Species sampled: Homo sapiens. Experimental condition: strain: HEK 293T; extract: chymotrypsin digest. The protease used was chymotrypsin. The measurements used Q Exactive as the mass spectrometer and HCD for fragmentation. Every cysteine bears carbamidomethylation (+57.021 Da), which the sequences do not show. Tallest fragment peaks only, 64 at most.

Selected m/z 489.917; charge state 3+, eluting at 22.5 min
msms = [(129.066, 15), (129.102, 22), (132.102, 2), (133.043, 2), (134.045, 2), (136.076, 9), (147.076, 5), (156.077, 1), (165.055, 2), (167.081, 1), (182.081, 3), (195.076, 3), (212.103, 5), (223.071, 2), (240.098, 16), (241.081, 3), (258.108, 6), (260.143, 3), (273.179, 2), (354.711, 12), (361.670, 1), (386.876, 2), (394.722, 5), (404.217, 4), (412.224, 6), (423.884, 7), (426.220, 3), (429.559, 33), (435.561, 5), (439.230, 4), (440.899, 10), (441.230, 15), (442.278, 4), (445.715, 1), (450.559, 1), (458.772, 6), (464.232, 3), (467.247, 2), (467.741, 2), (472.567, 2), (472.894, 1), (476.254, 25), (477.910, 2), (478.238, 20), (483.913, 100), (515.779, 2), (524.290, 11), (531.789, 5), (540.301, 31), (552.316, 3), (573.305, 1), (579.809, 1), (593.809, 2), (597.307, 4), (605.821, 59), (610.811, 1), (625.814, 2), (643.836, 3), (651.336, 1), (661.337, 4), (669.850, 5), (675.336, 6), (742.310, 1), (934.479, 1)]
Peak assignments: 483.913: precursor-H2O³⁺, 605.821: y9²⁺, 540.301: y8²⁺, 476.254: y7²⁺, 240.098: b2-H2O, 354.711: y5²⁺, 136.076: imm. Y, 258.108: b2, 412.224: y6²⁺, 669.850: y10²⁺, 531.789: y8-NH3²⁺, 597.307: y9-NH3²⁺, 404.217: y9³⁺, 661.337: y10-NH3²⁺, 439.230: y3, 552.316: y4, 241.081: b2-NH3, 643.836: b10²⁺, 260.143: internal MK, 182.081: y1, 467.741: y7-NH3²⁺, 467.247: y7-H2O²⁺, 934.479: y7-NH3
Candidate: EQMKQDRITRY (confidence 0.99)
PTMs: none | Elemental formula: C61H102N20O20S | Calculated mass: 1466.7300 Da | Cleavages seen: 9 of 10 | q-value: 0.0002 | Order not fixed by the main ion series: T9-R10